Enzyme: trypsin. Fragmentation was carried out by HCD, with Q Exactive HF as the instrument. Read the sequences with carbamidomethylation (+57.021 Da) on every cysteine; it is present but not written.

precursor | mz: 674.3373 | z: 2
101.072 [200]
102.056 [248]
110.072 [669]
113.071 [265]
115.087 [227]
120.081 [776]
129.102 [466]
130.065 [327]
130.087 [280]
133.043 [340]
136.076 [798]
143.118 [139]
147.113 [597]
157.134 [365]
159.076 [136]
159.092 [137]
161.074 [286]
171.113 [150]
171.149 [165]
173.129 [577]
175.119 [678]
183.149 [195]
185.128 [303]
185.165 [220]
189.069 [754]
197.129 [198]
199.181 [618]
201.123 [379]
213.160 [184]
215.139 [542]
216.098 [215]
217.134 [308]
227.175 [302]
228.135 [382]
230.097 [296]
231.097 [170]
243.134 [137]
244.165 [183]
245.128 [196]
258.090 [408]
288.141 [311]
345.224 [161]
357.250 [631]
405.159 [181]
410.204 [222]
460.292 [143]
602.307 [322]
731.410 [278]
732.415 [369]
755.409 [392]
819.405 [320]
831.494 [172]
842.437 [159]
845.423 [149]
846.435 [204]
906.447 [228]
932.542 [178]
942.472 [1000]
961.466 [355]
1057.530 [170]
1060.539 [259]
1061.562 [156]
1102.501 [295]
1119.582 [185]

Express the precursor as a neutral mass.
Neutral mass = 2 × (m/z − 1.00728) = 1346.660 Da.

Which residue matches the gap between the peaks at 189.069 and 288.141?
A residue mass of 99.068, that of valine (V), matches the observed gap of 99.072.

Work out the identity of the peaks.
* 102.056 = imm E
* 129.102 = y1-H2O
* 130.087 = y1-NH3
* 147.113 = y1
* 161.074 = a2
* 189.069 = b2
* 288.141 = b3
* 357.250 = y3
* 846.435 = y8
* 961.466 = y9
* 1060.539 = y10

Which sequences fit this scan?
GMVVDAMTGEPIK (confidence 99%)

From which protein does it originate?
Carboxypeptidase E (egl-21, O17754, Caenorhabditis elegans), residues 365 to 377.